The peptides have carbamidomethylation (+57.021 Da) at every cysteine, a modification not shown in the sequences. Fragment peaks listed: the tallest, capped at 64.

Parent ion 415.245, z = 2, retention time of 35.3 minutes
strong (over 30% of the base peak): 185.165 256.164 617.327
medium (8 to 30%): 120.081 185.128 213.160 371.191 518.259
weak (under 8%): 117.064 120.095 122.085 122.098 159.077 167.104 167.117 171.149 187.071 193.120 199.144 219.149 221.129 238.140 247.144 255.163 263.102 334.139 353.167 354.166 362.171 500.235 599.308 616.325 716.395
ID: LVVFDAR(+10), probability 0.99
Mods: a heavy SILAC label on R7
Chemical formula: C32[13C]6H62N6[15N]4O10
Matched intensity: 88%
Protein: DNA-directed RNA polymerases I, II, and III subunit RPABC4 (POLR2K, P53803)
Species: Homo sapiens
Order not fixed by the main ion series: none
Matched peaks: 185.128: y1, 256.164: y2, 371.191: y3, 518.259: y4, 617.327: y5, 716.395: y6, 213.160: b2, 167.117: y1-H2O, 354.166: y3-NH3, 185.165: a2, 159.077: int DA-CO, 171.149: int VV-CO, 187.071: int DA, 199.144: int VV, 219.149: int VF-CO, 247.144: int VF, 263.102: int FD, 334.139: int FDA, 362.171: int VFD, 120.081: F immonium

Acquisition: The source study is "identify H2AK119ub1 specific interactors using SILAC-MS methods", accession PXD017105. The biological material was derived from Homo sapiens. Sample details: strain: HEK293T; material: nuclear extract pull-down; extract: mononucleosome pull-down, in-gel digest; bait: H2AK119ub1 mononucleosome and unmodified H2A mononucleosome mixed. Enzymatic digestion was performed using trypsin. Mass spectrometer Q Exactive, fragmentation HCD.